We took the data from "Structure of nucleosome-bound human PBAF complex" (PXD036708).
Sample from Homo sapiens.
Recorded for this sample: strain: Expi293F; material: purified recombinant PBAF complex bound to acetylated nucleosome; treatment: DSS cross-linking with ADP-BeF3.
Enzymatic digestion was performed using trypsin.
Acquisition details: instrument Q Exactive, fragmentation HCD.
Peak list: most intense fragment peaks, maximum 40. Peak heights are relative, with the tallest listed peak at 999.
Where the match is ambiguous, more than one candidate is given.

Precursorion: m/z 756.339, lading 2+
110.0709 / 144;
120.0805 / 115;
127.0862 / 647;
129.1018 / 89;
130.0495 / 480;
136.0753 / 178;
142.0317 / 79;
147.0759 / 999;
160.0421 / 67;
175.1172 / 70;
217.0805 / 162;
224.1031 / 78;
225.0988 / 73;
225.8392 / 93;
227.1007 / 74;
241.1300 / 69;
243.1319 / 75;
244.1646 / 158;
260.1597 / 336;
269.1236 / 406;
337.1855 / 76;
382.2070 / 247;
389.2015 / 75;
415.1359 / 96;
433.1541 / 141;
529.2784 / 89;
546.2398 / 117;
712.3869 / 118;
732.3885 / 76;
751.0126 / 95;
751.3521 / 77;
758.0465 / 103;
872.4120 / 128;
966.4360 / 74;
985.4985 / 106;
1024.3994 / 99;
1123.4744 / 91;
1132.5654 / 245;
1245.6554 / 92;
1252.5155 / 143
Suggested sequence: TDSEIYEDAVELQ (prob. 0.99)
Modifications: none
Formula: C64H98N14O28
Calculated monoisotopic mass: 1510.6675 Da
Share of listed intensity explained: 44%
Bond coverage: 7 of 12
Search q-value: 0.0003
Organism: Homo sapiens
Measured neutral mass: 1510.663 Da
Cleavage: one end was not made by the enzyme
Order taken from the database: T1-D2, S3-E4, Y6-A9
Fragment annotation: 147.0759 [y1] | 130.0495 [y1-NH3] | 260.1597 [y2] | 136.0753 [Imm-Y] | 217.0805 [b2] | 1252.5155 [b11] | 433.1541 [b4] | 546.2398 [b5] | 1024.3994 [b9] | 1123.4744 [b10] | 389.2015 [y3] | 243.1319 [y2-NH3] | 966.4360 [y8]